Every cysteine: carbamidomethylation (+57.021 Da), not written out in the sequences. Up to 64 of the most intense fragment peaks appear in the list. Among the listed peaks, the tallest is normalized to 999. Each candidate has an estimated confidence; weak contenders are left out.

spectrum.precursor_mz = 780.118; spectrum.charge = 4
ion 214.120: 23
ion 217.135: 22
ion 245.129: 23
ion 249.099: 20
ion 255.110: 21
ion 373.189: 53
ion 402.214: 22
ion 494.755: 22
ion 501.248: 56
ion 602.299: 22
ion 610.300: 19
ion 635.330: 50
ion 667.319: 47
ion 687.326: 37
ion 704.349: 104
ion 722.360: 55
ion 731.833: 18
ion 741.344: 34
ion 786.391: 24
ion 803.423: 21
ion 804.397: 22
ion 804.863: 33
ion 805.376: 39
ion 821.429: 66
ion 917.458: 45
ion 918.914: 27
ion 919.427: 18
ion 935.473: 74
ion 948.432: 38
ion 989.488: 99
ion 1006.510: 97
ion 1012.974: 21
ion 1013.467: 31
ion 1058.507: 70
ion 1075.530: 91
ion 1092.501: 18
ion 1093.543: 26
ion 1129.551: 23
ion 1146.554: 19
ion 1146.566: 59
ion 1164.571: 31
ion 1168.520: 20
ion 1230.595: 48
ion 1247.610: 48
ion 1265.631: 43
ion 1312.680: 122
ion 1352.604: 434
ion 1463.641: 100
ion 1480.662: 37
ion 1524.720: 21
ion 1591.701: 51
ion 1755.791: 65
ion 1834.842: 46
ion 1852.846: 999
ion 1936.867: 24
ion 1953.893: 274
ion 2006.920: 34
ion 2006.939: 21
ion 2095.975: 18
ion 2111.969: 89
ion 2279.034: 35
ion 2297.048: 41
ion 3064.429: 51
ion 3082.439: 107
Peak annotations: 610.30 y5; 667.32 y6 +G; 948.43 y9 +GSH; 1168.52 y11 +GY; 1352.60 y13 +PS; 1480.66 y14 +Q; 804.86 y15(2+) +Q; 1755.79 y16 +F; 1852.85 y17 +P; 1953.89 y18 +T; 1012.97 y19(2+) +A; 2111.97 y20 +S; 2297.05 y22 +NA; 635.33 b6; 722.36 b7 +S; 821.43 b8 +V; 935.47 b9 +N; 1006.51 b10 +A; 1093.54 b11 +S; 1164.57 b12 +A; 1265.63 b13 +T; 1463.64 y14-NH3; 731.83 y14-H2O(2+); 1591.70 y15-NH3; 1834.84 y17-H2O; 1936.87 y18-NH3; 2006.92 y19-H2O; 2279.03 y22-H2O; 249.10 b2-NH3; 704.35 b7-H2O; 803.42 b8-H2O; 804.40 b8-NH3; 402.21 b8-H2O(2+); 917.46 b9-H2O; 989.49 b10-NH3; 494.76 b10-H2O(2+); 1075.53 b11-H2O; 1146.57 b12-H2O; 1247.61 b13-H2O; 214.12 int VN; 217.14 int PF-CO; 245.13 int PF; 373.19 int PFQ; 501.25 int PFQQ
Top candidate: QHGVNVSVNASATPFQQPSGYGSHGYNTGR (prob. 0.98)
PTMs: none; Calculated monoisotopic mass: 3116.4449 Da; Matched intensity: 82%; Species: Homo sapiens; Order not fixed by the main ion series: Q1-V6, P18-S19, G20-Y21, G22-H24, Y26-R30

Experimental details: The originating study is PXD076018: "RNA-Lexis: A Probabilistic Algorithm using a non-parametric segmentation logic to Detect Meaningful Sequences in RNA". The material is from Homo sapiens. The digesting enzyme was trypsin. Analysis was carried out on Orbitrap Exploris 480. Peaks come from MaxQuant's processed lists, in which most multiply charged fragments are given as 1+.